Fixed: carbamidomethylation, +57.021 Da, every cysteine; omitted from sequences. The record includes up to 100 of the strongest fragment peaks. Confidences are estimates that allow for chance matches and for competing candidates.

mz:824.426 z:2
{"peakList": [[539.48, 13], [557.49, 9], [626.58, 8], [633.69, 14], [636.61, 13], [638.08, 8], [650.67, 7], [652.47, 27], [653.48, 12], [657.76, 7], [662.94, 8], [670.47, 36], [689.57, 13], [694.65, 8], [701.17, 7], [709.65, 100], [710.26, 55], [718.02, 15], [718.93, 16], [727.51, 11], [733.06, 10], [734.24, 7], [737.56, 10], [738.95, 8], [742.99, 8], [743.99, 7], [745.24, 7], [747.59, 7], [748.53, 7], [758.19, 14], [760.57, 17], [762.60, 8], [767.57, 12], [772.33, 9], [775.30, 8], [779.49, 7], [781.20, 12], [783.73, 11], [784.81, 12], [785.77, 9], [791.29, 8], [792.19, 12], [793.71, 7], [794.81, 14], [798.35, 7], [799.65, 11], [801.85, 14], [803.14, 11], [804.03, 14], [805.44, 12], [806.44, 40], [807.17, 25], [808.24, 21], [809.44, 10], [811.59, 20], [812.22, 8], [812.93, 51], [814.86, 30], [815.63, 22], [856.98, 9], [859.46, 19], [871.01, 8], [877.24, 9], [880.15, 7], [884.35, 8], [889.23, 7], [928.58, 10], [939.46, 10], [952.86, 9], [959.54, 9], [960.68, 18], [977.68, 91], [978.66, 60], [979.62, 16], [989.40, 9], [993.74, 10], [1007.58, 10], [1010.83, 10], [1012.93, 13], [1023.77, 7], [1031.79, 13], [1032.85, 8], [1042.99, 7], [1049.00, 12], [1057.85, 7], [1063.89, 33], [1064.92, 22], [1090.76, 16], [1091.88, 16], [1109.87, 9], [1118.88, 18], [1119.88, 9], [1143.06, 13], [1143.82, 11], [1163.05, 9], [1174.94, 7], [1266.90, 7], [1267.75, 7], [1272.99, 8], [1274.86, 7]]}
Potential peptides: {"TLEDASATVAAALASEK": 0.80}
Observed mass: 1646.837 Da
Peak assignments:
- 689.57: y7
- 760.57: y8 +A
- 859.46: y9 +V
- 960.68: y10 +T
- 1031.79: y11 +A
- 1118.88: y12 +S
- 959.54: b10
- 670.47: b7-H2O
- 1032.85: y11+i
- 1119.88: y12+i

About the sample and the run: Sampled organism(s): Selaginella moellendorffii. Recorded for this sample: run type: fraction series; material: green tissue; extract: native protein extract, size exclusion chromatography; fraction: SEC fraction 30. The protein sample was treated with trypsin for digestion. Instrument used: Orbitrap Fusion Lumos. Low-resolution MS/MS; allow 0.5 m/z on fragment masses.